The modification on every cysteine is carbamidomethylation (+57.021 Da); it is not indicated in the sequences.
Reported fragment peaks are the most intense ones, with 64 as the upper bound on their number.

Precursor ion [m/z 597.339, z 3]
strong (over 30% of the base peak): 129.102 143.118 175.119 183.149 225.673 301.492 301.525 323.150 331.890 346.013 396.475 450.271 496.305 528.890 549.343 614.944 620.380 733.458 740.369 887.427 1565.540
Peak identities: 143.12 -> a2, 175.12 -> y1, 450.27 -> int(PPLAA), 496.31 -> y4, 549.34 -> b6, 620.38 -> b7, 740.37 -> y6, 887.43 -> y7
Best match: AVPPLAAVALFDEALHR - fairly high
Elemental formula: C83H132N22O22 | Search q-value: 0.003 | Source protein: Nuclease SbcCD subunit D (sbcD, A0ABY6I1M6) | Precursor neutral mass: 1788.995 Da

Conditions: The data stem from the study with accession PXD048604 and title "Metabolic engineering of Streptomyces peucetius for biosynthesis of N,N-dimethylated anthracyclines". The sample originates from Streptomyces peucetius subsp. caesius. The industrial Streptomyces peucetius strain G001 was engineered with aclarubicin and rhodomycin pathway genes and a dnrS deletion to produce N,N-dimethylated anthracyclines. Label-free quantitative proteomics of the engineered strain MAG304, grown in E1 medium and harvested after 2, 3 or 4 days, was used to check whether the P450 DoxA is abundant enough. Enzymatic digestion was performed using trypsin. Peptides were fragmented with HCD and the spectra were recorded on Q Exactive HF.